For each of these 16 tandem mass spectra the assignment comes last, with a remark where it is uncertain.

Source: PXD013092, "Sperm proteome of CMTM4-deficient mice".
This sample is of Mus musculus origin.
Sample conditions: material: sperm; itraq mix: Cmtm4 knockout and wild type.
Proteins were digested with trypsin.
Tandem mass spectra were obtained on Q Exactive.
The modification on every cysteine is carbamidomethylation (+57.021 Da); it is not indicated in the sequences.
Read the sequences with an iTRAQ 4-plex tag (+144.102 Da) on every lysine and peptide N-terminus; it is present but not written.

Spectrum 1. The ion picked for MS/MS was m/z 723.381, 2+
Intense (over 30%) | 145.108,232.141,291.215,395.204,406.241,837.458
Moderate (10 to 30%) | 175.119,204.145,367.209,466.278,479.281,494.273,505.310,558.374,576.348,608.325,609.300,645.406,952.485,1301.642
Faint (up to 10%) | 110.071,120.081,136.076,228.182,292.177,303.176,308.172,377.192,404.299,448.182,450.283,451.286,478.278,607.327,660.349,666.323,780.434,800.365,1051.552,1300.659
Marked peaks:
- 291.215: y1
- 406.241: y2
- 505.310: y3
- 576.348: y4
- 780.434: y6
- 837.458: y7
- 952.485: y8
- 1051.552: y9
- 232.141: b1
- 395.204: b2
- 494.273: b3
- 609.300: b4
- 666.323: b5
- 377.192: b2-H2O
- 204.145: a1
- 367.209: a2
- 466.278: a3
- 120.081: immonium F
- 136.076: immonium Y
- 145.108: tag ion
Best match: SYVN[Deamidated]GGFAVDK
Probability correct: 99%
Next best: -

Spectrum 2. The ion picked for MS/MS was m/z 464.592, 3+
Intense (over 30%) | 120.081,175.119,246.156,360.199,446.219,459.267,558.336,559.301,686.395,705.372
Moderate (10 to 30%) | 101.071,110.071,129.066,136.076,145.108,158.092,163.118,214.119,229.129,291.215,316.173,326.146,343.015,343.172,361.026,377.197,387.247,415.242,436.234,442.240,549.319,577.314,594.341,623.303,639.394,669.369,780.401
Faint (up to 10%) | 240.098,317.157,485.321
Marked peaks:
- 175.119: y1
- 360.199: y3
- 459.267: y4
- 558.336: y5
- 686.395: y6
- 246.156: b1
- 377.197: b2
- 577.314: b4
- 705.372: b5
- 158.092: y1-NH3
- 229.129: y2-NH3
- 343.172: y3-NH3
- 442.240: y4-NH3
- 669.369: y6-NH3
- 446.219: b3-H2O
- 559.301: b4-H2O
- 436.234: a3
- 549.319: a4
- 214.119: int. VN
- 101.071: immonium Q
- 145.108: tag ion
Best match: TMSLQQVVNAR with an M+1 precursor
Probability correct: 99%
Next best: -

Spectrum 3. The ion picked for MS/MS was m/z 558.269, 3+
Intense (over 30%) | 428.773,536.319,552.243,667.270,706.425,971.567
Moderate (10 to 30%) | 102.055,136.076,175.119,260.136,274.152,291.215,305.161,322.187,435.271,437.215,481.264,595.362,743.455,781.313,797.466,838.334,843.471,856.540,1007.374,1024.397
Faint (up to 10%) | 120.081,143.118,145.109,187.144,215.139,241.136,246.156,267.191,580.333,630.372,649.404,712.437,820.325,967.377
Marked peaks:
- 175.119: y1
- 322.187: y2
- 435.271: y3
- 536.319: y4
- 649.404: y5
- 706.425: y6
- 274.152: b1
- 437.215: b2
- 552.243: b3
- 667.270: b4
- 781.313: b5
- 838.334: b6
- 967.377: b7
- 1024.397: b8
- 305.161: y2-NH3
- 820.325: b6-H2O
- 1007.374: b8-NH3
- 246.156: a1
- 187.144: int. IT-CO
- 215.139: int. IT
- 102.055: immonium E
- 120.081: immonium F
- 136.076: immonium Y
- 145.109: tag ion
Best match: EYDDNGEGITIFR
Probability correct: 99%
Next best: -

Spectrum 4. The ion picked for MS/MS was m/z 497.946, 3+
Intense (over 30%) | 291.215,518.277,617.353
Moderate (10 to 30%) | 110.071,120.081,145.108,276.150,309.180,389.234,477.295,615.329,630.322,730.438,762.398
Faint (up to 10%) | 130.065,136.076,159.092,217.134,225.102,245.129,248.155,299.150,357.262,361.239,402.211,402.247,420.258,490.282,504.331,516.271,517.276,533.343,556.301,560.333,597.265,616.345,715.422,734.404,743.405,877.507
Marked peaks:
- 291.215: y1
- 477.295: y2
- 560.333: y3
- 617.353: y4
- 309.180: y4++
- 730.438: y5
- 877.507: y6
- 276.150: b1
- 389.234: b2
- 518.277: b3
- 615.329: b4
- 762.398: b5
- 248.155: a1
- 361.239: a2
- 490.282: a3
- 734.404: a5
- 217.134: int. PF-CO
- 245.129: int. PF
- 120.081: immonium F
- 159.092: immonium W
- 145.108: tag ion
Best match: MIEPFLGT[Dehydrated]WK
Probability correct: 90%
Next best: -

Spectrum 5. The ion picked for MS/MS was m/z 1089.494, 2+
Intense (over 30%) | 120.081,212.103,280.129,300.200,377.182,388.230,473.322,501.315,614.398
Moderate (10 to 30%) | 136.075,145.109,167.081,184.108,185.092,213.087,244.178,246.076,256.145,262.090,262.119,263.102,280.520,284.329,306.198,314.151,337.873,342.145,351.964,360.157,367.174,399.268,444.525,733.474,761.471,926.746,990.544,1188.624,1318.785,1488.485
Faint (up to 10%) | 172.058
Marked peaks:
- 280.129: y2
- 377.182: y3
- 244.178: b1
- 388.230: b3
- 501.315: b4
- 614.398: b5
- 761.471: b6
- 990.544: b8
- 262.119: y2-H2O
- 263.102: y2-NH3
- 360.157: y3-NH3
- 473.322: a4
- 733.474: a6
- 167.081: int. SP-H2O
- 184.108: int. PN-CO
- 185.092: int. SP
- 212.103: int. PN
- 120.081: immonium F
- 145.109: tag ion
Best match: VSGILFNDEMDDFSSPNF
Probability correct: 90%
Next best: -

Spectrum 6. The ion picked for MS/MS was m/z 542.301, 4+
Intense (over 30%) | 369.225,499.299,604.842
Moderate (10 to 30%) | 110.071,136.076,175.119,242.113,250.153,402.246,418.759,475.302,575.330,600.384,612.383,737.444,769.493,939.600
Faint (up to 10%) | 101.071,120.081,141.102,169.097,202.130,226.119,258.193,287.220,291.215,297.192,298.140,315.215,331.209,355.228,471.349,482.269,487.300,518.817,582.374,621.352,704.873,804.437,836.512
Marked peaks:
- 175.119: y1
- 331.209: y3
- 402.246: y4
- 499.299: y5
- 250.153: y5++
- 612.383: y6
- 258.193: b1
- 487.300: b3
- 600.384: b4
- 737.444: b5
- 369.225: b5++
- 836.512: b6
- 418.759: b6++
- 475.302: b7++
- 518.817: b8++
- 604.842: b10++
- 482.269: y5-NH3
- 582.374: b4-H2O
- 704.873: b12-H2O++
- 141.102: int. PA-CO
- 169.097: int. PA
- 226.119: int. PAG
- 101.071: immonium Q
- 110.071: immonium H
Best match: IQTLHVLSGDMSQLPAGVR
Probability correct: 99%
Next best: -

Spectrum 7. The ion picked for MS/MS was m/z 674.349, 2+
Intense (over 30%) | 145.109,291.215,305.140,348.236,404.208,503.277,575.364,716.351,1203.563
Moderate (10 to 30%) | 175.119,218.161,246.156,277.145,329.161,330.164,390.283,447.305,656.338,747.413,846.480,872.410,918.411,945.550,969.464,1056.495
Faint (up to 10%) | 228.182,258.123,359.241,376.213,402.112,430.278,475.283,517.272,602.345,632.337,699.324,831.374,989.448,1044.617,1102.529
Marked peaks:
- 175.119: y1
- 330.164: y5++
- 716.351: y6
- 831.374: y7
- 918.411: y8
- 989.448: y9
- 1102.529: y10
- 246.156: b1
- 359.241: b2
- 430.278: b3
- 632.337: b5
- 699.324: y6-NH3
- 218.161: a1
- 145.109: tag ion
Best match: TLASN[Deamidated]GPNLCR
Probability correct: 90%
Next best: -

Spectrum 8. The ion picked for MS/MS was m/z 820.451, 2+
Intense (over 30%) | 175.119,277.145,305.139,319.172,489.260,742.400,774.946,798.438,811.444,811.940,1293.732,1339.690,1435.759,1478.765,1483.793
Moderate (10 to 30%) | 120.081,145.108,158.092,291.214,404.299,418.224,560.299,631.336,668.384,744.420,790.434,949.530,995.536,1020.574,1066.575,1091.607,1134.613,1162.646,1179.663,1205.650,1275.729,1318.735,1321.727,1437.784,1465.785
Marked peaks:
- 175.119: y1
- 319.172: y3
- 668.384: y13++
- 305.139: b1
- 418.224: b2
- 489.260: b3
- 560.299: b4
- 631.336: b5
- 744.420: b6
- 1321.727: b11
- 1465.785: b13
- 158.092: y1-NH3
- 1134.613: y11-NH3
- 1205.650: y12-NH3
- 1318.735: y13-NH3
- 277.145: a1
- 1293.732: a11
- 1437.784: a13
- 811.444: prec-H2O++
- 811.940: prec-NH3++
- 145.108: tag ion
Best match: CLAAALIVLTESGR, carrying a sodium ion in place of a proton (+21.982 Da) at an undetermined site
Probability correct: 90%
Next best: -

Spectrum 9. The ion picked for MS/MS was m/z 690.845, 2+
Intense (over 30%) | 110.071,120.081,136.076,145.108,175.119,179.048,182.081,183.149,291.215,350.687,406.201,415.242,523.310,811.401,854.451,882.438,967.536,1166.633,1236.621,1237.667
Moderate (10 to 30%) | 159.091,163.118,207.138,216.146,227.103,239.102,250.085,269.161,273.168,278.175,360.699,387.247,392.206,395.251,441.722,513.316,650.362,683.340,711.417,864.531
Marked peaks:
- 182.081: y1
- 239.102: y2
- 395.251: b2
- 523.310: b3
- 683.340: b4
- 811.401: b5
- 406.201: b5++
- 882.438: b6
- 441.722: b6++
- 110.071: immonium H
- 120.081: immonium F
- 136.076: immonium Y
- 145.108: tag ion
Best match: HLQCQALFGY
Probability correct: 99%
Next best: -

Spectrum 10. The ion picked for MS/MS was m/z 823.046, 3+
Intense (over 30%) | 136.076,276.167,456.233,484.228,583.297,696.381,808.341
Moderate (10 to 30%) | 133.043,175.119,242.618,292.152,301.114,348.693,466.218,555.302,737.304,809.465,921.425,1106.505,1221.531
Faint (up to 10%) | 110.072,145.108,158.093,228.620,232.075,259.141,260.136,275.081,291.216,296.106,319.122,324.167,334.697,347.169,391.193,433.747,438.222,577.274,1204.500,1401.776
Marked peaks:
- 175.119: y1
- 276.167: y2
- 391.193: y3
- 577.274: y4
- 737.304: y5
- 808.341: y6
- 921.425: y7
- 1106.505: y9
- 1221.531: y10
- 260.136: b1
- 347.169: b2
- 484.228: b3
- 242.618: b3++
- 583.297: b4
- 292.152: b4++
- 696.381: b5
- 348.693: b5++
- 809.465: b6
- 433.747: b7++
- 158.093: y1-NH3
- 259.141: y2-NH3
- 1204.500: y10-NH3
- 466.218: b3-H2O
- 456.233: a3
- 555.302: a4
- 232.075: int. AC
- 275.081: int. GGC
- 301.114: int. N[Deamidated]GQ
- 324.167: int. SHV
- 110.072: immonium H
- 133.043: immonium C(cam)
- 136.076: immonium Y
- 145.108: tag ion
Best match: DSHVLLGGCYN[Deamidated]GQIACWDTR
Probability correct: 90%
Next best: -

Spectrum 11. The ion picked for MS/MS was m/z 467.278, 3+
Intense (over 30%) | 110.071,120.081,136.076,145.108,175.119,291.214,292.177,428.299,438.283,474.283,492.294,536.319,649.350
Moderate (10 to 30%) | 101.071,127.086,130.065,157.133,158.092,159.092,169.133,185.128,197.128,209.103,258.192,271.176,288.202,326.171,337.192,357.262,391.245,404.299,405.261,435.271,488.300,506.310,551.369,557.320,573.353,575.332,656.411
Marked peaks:
- 175.119: y1
- 288.202: y2
- 435.271: y3
- 536.319: y4
- 337.192: y5++
- 258.192: b1
- 357.262: b2
- 428.299: b3
- 656.411: b5
- 158.092: y1-NH3
- 271.176: y2-NH3
- 157.133: int. AL-CO
- 185.128: int. AL
- 209.103: int. AH
- 110.071: immonium H
- 120.081: immonium F
- 145.108: tag ion
Best match: IVALN[Deamidated]AHTFLR
Probability correct: 98%
Next best: -

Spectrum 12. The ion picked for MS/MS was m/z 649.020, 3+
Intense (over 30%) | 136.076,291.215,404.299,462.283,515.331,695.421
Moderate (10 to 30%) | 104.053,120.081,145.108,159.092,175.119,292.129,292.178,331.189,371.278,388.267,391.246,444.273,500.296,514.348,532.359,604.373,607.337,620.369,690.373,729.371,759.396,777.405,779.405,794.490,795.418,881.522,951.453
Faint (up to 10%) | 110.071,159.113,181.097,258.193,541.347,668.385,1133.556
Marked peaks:
- 291.215: y1
- 404.299: y2
- 532.359: y3
- 695.421: y4
- 794.490: y5
- 881.522: y6
- 292.178: b1
- 391.246: b2
- 462.283: b3
- 779.405: b5
- 951.453: b7
- 514.348: y3-H2O
- 515.331: y3-NH3
- 444.273: b3-H2O
- 1133.556: b9-H2O
- 292.129: int. YQ
- 104.053: immonium M
- 120.081: immonium F
- 136.076: immonium Y
- 159.092: immonium W
- 145.108: tag ion
Best match: FVAWMN[Deamidated]GLSVYQIK
Probability correct: 95%
Next best: -

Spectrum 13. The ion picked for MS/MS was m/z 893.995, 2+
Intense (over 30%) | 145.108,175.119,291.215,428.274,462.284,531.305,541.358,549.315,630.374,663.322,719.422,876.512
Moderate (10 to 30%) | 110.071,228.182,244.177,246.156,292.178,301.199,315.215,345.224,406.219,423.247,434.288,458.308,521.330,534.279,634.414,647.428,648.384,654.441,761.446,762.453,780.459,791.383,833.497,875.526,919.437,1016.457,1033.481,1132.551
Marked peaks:
- 291.215: y1
- 428.274: y2
- 541.358: y3
- 654.441: y4
- 292.178: b1
- 406.219: b2
- 534.279: b3
- 663.322: b4
- 791.383: b5
- 919.437: b6
- 1033.481: b7
- 1132.551: b8
- 1016.457: b7-NH3
- 110.071: immonium H
- 145.108: tag ion
Best match: FNQEQQNVILHK with an M+1 precursor
Probability correct: 99%
Next best: -

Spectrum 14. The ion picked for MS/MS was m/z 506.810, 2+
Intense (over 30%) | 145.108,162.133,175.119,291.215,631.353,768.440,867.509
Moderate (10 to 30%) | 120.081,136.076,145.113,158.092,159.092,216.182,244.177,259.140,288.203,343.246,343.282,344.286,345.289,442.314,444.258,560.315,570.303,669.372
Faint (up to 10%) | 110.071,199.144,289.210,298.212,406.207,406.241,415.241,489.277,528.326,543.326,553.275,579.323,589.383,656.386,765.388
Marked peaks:
- 175.119: y1
- 570.303: y4
- 669.372: y5
- 768.440: y6
- 244.177: b1
- 343.246: b2
- 442.314: b3
- 589.383: b4
- 158.092: y1-NH3
- 259.140: y2-NH3
- 406.207: y3-NH3
- 553.275: y4-NH3
- 216.182: a1
- 120.081: immonium F
- 145.108: tag ion
Best match: VVVFFTR with an M+1 precursor
Probability correct: 99%
Next best: -

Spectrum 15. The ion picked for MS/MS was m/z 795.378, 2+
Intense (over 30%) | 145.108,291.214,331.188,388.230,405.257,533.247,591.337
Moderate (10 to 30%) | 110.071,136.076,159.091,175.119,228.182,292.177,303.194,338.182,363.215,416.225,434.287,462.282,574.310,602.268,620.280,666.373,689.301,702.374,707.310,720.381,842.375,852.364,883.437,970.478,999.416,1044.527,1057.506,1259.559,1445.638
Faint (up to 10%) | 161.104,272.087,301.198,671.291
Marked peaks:
- 291.214: y1
- 405.257: y2
- 591.337: y3
- 720.381: y4
- 883.437: y5
- 970.478: y6
- 1057.506: y7
- 1259.559: y9
- 331.188: b1
- 533.247: b3
- 620.280: b4
- 707.310: b5
- 999.416: b7
- 388.230: y2-NH3
- 574.310: y3-NH3
- 702.374: y4-H2O
- 602.268: b4-H2O
- 689.301: b5-H2O
- 852.364: b6-H2O
- 303.194: a1
- 136.076: immonium Y
- 159.091: immonium W
- 145.108: tag ion
Best match: WSDSSYEWNK
Probability correct: 99%
Next best: -

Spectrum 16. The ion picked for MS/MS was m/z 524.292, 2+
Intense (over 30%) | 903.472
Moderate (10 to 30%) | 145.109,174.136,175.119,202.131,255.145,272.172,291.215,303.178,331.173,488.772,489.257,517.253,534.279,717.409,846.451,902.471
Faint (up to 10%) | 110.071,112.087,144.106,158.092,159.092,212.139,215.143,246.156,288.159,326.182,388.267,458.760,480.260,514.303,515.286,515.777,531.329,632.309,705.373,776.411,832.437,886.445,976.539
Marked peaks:
- 175.119: y1
- 246.156: y2
- 202.131: b1
- 158.092: y1-NH3
- 174.136: a1
- 388.267: a3
- 515.286: prec-NH3++
- 112.087: immonium R-NH3
- 145.109: tag ion
Best match: GLTGQAEAR with an M+1 precursor
Probability correct: 55%
Next best: GSLM[Oxidation]RPAR, probability 20%
More than one sequence is compatible with the scan.